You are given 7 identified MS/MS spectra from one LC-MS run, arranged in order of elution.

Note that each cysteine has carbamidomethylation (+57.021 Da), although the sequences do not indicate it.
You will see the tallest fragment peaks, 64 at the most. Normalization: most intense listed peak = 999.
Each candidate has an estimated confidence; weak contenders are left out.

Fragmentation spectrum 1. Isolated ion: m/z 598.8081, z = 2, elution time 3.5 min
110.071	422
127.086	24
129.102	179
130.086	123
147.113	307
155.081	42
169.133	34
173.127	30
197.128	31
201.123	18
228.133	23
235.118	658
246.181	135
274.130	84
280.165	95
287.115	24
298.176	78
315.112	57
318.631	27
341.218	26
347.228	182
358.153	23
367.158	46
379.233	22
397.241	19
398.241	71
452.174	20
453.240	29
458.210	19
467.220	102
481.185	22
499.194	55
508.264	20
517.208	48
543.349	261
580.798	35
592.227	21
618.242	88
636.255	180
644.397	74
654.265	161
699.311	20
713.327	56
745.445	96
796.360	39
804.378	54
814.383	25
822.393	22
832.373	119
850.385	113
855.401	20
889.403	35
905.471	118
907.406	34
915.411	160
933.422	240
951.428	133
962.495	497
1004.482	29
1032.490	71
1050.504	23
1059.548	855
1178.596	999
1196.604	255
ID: HPGCTTPVTVK
Confidence: 0.99
Precursor mass error: -0.2 ppm
Intensity explained: 76%
Bond coverage: 9 of 10
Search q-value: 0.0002
Measured neutral mass: 1195.602 Da
Peak assignments:
110.071	422	H immonium
127.086	24	int PG-CO
129.102	179	y_1-H2O
130.086	123	y_1-NH3
147.113	307	y_1
155.081	42	int PG
169.133	34	int PV-CO
173.127	30	int VT-CO
197.128	31	int PV
201.123	18	int VT
228.133	23	none
235.118	658	b_2
246.181	135	y_2
274.130	84	b_3-H2O
280.165	95	int TPV-H2O
287.115	24	none
298.176	78	int TPV
315.112	57	int PGC
318.631	27	b_6-H2O^2+
341.218	26	none
347.228	182	y_3
358.153	23	none
367.158	46	b_7-H2O^2+
379.233	22	none
397.241	19	int PVTV
398.241	71	none
452.174	20	b_4
453.240	29	y_8^2+
458.210	19	none
467.220	102	b_9-H2O^2+
481.185	22	none
499.194	55	none
508.264	20	none
517.208	48	int PGCTT
543.349	261	y_5
580.798	35	none
592.227	21	none
618.242	88	none
636.255	180	b_6-H2O
644.397	74	y_6
654.265	161	b_6
699.311	20	none
713.327	56	none
745.445	96	y_7
796.360	39	none
804.378	54	none
814.383	25	none
822.393	22	a_8
832.373	119	b_8-H2O
850.385	113	b_8
855.401	20	none
889.403	35	none
905.471	118	y_8
907.406	34	none
915.411	160	none
933.422	240	b_9-H2O
951.428	133	b_9
962.495	497	y_9
1004.482	29	none
1032.490	71	b_10-H2O
1050.504	23	b_10
1059.548	855	y_10
1178.596	999	none
1196.604	255	precursor

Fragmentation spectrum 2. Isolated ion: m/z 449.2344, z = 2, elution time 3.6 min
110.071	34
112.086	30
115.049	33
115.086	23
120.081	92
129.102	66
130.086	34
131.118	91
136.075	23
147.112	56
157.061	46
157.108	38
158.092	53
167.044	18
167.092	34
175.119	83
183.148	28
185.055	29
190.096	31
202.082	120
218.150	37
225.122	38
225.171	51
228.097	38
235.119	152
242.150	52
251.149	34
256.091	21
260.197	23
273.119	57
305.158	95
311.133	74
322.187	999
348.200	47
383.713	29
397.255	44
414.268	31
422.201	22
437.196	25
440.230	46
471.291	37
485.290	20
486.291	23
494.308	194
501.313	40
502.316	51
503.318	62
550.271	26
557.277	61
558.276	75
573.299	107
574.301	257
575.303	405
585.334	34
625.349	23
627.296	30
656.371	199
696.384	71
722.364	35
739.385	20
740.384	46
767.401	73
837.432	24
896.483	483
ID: SNAMPHIK
Confidence: 0.90
Precursor mass error: +0.5 ppm
Intensity explained: 16%
Bond coverage: 6 of 7
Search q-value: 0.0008
Measured neutral mass: 896.454 Da
Peak assignments:
110.071	34	H immonium
112.086	30	none
115.049	33	none
115.086	23	none
120.081	92	none
129.102	66	y_1-H2O
130.086	34	y_1-NH3
131.118	91	none
136.075	23	none
147.112	56	y_1
157.061	46	none
157.108	38	none
158.092	53	none
167.044	18	none
167.092	34	none
175.119	83	none
183.148	28	none
185.055	29	b_2-NH3
190.096	31	none
202.082	120	b_2
218.150	37	none
225.122	38	none
225.171	51	none
228.097	38	none
235.119	152	none
242.150	52	none
251.149	34	none
256.091	21	b_3-NH3
260.197	23	y_2
273.119	57	b_3
305.158	95	none
311.133	74	none
322.187	999	none
348.200	47	none
383.713	29	none
397.255	44	y_3
414.268	31	none
422.201	22	none
437.196	25	none
440.230	46	precursor-H2O^2+
471.291	37	none
485.290	20	none
486.291	23	none
494.308	194	y_4
501.313	40	none
502.316	51	none
503.318	62	none
550.271	26	none
557.277	61	none
558.276	75	none
573.299	107	none
574.301	257	none
575.303	405	none
585.334	34	none
625.349	23	y_5
627.296	30	none
656.371	199	none
696.384	71	y_6
722.364	35	none
739.385	20	none
740.384	46	none
767.401	73	none
837.432	24	none
896.483	483	none

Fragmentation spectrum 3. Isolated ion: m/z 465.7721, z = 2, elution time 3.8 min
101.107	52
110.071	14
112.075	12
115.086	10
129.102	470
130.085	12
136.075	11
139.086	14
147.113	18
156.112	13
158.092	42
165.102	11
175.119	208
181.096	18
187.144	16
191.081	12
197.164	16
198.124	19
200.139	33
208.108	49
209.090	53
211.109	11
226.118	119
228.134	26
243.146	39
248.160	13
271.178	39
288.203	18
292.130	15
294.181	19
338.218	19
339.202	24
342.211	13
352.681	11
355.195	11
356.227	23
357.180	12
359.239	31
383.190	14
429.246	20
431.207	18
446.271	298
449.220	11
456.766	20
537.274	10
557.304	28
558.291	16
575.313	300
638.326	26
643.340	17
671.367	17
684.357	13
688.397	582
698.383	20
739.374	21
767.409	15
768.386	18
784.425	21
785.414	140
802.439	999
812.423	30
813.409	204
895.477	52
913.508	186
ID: KNLESALR
Confidence: 0.99
Precursor mass error: +0.2 ppm
Intensity explained: 68%
Bond coverage: 7 of 7
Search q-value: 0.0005
Measured neutral mass: 929.530 Da
Peak assignments:
101.107	52	a_1
110.071	14	none
112.075	12	none
115.086	10	none
129.102	470	none
130.085	12	none
136.075	11	none
139.086	14	none
147.113	18	none
156.112	13	none
158.092	42	y_1-NH3
165.102	11	none
175.119	208	y_1
181.096	18	none
187.144	16	none
191.081	12	none
197.164	16	none
198.124	19	none
200.139	33	int NL-CO
208.108	49	none
209.090	53	none
211.109	11	none
226.118	119	b_2-NH3
228.134	26	int NL
243.146	39	b_2
248.160	13	none
271.178	39	y_2-NH3
288.203	18	y_2
292.130	15	none
294.181	19	none
338.218	19	b_3-H2O
339.202	24	b_3-NH3
342.211	13	y_3-NH3
352.681	11	none
355.195	11	none
356.227	23	b_3
357.180	12	none
359.239	31	y_3
383.190	14	none
429.246	20	y_4-NH3
431.207	18	none
446.271	298	y_4
449.220	11	none
456.766	20	precursor-H2O^2+
537.274	10	none
557.304	28	y_5-H2O
558.291	16	y_5-NH3
575.313	300	y_5
638.326	26	none
643.340	17	b_6
671.367	17	y_6-NH3
684.357	13	none
688.397	582	y_6
698.383	20	none
739.374	21	none
767.409	15	none
768.386	18	none
784.425	21	y_7-H2O
785.414	140	y_7-NH3
802.439	999	y_7
812.423	30	none
813.409	204	none
895.477	52	none
913.508	186	none

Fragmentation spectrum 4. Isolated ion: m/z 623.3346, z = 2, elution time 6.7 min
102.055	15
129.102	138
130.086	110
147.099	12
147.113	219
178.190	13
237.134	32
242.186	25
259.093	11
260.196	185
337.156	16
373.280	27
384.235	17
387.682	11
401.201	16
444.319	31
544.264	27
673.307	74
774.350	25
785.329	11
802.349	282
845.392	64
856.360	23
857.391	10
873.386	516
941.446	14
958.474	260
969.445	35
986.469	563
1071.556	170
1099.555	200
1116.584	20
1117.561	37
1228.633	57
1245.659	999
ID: RNLCEEALLK
Confidence: 0.99
Precursor mass error: -0.0 ppm
Intensity explained: 95%
Bond coverage: 7 of 9
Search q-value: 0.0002
Measured neutral mass: 1244.655 Da
Peak assignments:
102.055	15	E immonium
129.102	138	y_1-H2O
130.086	110	y_1-NH3
147.099	12	none
147.113	219	y_1
178.190	13	none
237.134	32	none
242.186	25	y_2-H2O
259.093	11	int EE
260.196	185	y_2
337.156	16	b_5^2+
373.280	27	y_3
384.235	17	b_3
387.682	11	none
401.201	16	none
444.319	31	y_4
544.264	27	b_4
673.307	74	b_5
774.350	25	a_6
785.329	11	b_6-NH3
802.349	282	b_6
845.392	64	a_7
856.360	23	b_7-NH3
857.391	10	none
873.386	516	b_7
941.446	14	none
958.474	260	a_8
969.445	35	b_8-NH3
986.469	563	b_8
1071.556	170	y_9-H2O
1099.555	200	b_9
1116.584	20	none
1117.561	37	none
1228.633	57	none
1245.659	999	precursor

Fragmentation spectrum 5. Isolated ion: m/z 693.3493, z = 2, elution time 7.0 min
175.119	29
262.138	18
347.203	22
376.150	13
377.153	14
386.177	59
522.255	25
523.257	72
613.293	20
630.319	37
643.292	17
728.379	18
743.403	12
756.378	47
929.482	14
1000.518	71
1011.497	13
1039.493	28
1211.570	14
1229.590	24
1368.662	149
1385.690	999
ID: RNDAWLPGEATR
Confidence: 0.99
Precursor mass error: -0.5 ppm
Intensity explained: 83%
Bond coverage: 7 of 11
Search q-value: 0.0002
Measured neutral mass: 1384.684 Da
Peak assignments:
175.119	29	y_1
262.138	18	none
347.203	22	y_3
376.150	13	none
377.153	14	none
386.177	59	b_3
522.255	25	none
523.257	72	none
613.293	20	y_6-NH3
630.319	37	y_6
643.292	17	b_5
728.379	18	a_6
743.403	12	y_7
756.378	47	b_6
929.482	14	y_8
1000.518	71	y_9
1011.497	13	a_9
1039.493	28	b_9
1211.570	14	b_11
1229.590	24	y_11
1368.662	149	none
1385.690	999	precursor

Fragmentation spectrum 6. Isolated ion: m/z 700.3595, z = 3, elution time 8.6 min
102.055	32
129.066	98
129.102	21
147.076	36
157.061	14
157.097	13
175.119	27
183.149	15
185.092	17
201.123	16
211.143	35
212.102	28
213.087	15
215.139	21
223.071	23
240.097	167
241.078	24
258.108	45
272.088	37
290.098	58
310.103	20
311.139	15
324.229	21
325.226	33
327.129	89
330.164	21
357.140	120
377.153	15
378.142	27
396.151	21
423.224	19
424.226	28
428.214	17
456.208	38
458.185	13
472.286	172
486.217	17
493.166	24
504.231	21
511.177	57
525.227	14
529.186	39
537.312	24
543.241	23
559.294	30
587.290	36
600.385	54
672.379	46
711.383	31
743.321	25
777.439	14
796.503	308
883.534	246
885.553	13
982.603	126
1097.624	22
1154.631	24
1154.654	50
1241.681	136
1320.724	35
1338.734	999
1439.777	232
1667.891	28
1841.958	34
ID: EQSSDLTPSGDVSPVKPLSR
Confidence: 0.99
Precursor mass error: +1.2 ppm
Intensity explained: 81%
Bond coverage: 13 of 19
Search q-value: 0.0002
Measured neutral mass: 2098.057 Da
Peak assignments:
102.055	32	a_1
129.066	98	none
129.102	21	none
147.076	36	none
157.061	14	none
157.097	13	int PS-CO
175.119	27	y_1
183.149	15	int PL-CO
185.092	17	int PS
201.123	16	int LS
211.143	35	int PL
212.102	28	none
213.087	15	none
215.139	21	int LT
223.071	23	none
240.097	167	b_2-H2O
241.078	24	b_2-NH3
258.108	45	b_2
272.088	37	int SSD-H2O
290.098	58	int SSD
310.103	20	none
311.139	15	none
324.229	21	none
325.226	33	none
327.129	89	b_3-H2O
330.164	21	int DLT
357.140	120	int PSGD
377.153	15	none
378.142	27	none
396.151	21	none
423.224	19	none
424.226	28	none
428.214	17	none
456.208	38	int PSGDV
458.185	13	none
472.286	172	y_4
486.217	17	none
493.166	24	none
504.231	21	none
511.177	57	none
525.227	14	none
529.186	39	b_5-H2O
537.312	24	none
543.241	23	int PSGDVS
559.294	30	none
587.290	36	none
600.385	54	y_5
672.379	46	none
711.383	31	y_14-H2O^2+
743.321	25	b_7-H2O
777.439	14	none
796.503	308	y_7
883.534	246	y_8
885.553	13	none
982.603	126	y_9
1097.624	22	y_10
1154.631	24	none
1154.654	50	y_11
1241.681	136	y_12
1320.724	35	y_13-H2O
1338.734	999	y_13
1439.777	232	y_14
1667.891	28	y_16
1841.958	34	y_18

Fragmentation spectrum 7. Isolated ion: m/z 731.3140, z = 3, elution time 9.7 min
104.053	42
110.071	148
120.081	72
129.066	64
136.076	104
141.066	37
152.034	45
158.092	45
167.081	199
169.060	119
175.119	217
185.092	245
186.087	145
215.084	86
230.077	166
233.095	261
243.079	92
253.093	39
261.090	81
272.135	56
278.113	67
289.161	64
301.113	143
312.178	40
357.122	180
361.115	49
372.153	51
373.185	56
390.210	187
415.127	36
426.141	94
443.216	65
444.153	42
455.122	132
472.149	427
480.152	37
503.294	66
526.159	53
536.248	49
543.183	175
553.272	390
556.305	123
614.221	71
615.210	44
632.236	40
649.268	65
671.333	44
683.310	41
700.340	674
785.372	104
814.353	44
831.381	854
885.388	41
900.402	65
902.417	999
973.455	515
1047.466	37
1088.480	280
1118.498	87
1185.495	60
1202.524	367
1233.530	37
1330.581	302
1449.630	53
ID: GQYNFDHPDAFDNDLMHR
Confidence: 0.99
Precursor mass error: +1.1 ppm
Intensity explained: 19%
Bond coverage: 12 of 17
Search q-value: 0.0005
Measured neutral mass: 2190.920 Da
Peak assignments:
104.053	42	M immonium
110.071	148	H immonium
120.081	72	F immonium
129.066	64	none
136.076	104	Y immonium
141.066	37	none
152.034	45	none
158.092	45	a_2
167.081	199	none
169.060	119	b_2-NH3
175.119	217	y_1
185.092	245	none
186.087	145	b_2
215.084	86	none
230.077	166	none
233.095	261	none
243.079	92	none
253.093	39	none
261.090	81	none
272.135	56	none
278.113	67	none
289.161	64	none
301.113	143	none
312.178	40	y_2
357.122	180	none
361.115	49	none
372.153	51	none
373.185	56	none
390.210	187	none
415.127	36	none
426.141	94	none
443.216	65	y_3
444.153	42	none
455.122	132	none
472.149	427	none
480.152	37	none
503.294	66	none
526.159	53	none
536.248	49	none
543.183	175	none
553.272	390	none
556.305	123	y_4
614.221	71	none
615.210	44	none
632.236	40	none
649.268	65	none
671.333	44	y_5
683.310	41	none
700.340	674	none
785.372	104	y_6
814.353	44	none
831.381	854	none
885.388	41	none
900.402	65	y_7
902.417	999	none
973.455	515	none
1047.466	37	y_8
1088.480	280	none
1118.498	87	y_9
1185.495	60	none
1202.524	367	none
1233.530	37	y_10
1330.581	302	y_11
1449.630	53	y_12-H2O

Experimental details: Digested with trypsin. Mass spectrometer used: Orbitrap Fusion Lumos.